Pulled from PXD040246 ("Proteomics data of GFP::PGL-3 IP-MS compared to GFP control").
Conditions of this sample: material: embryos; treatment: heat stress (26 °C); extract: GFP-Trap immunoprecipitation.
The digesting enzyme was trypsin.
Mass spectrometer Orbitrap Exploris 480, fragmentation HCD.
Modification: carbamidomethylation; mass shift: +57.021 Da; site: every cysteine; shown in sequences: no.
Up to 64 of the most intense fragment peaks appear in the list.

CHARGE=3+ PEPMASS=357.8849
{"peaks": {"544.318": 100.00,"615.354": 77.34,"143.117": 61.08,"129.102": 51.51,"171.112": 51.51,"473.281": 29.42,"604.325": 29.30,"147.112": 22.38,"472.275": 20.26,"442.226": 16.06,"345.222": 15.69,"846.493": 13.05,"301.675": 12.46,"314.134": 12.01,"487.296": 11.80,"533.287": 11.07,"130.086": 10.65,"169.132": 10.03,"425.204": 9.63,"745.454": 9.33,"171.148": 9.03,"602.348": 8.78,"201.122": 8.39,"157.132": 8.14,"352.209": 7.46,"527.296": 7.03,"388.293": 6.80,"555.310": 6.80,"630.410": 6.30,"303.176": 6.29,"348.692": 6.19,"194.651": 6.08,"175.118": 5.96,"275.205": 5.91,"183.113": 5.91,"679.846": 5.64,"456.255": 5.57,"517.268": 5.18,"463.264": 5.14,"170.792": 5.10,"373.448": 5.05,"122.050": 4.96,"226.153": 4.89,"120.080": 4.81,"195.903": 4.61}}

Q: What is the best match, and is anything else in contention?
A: KPTDLELKK - confident

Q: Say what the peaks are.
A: 129.102 (y1-H2O); 130.086 (y1-NH3); 147.112 (y1); 194.651 (y3++); 226.153 (b2); 275.205 (y2); 314.134 (int. PTD); 352.209 (precursor-NH3+++); 388.293 (y3); 425.204 (b4-NH3); 442.226 (b4); 463.264 (b8++); 472.275 (y8++); 555.310 (b5); 630.410 (y5); 745.454 (y6); 846.493 (y7)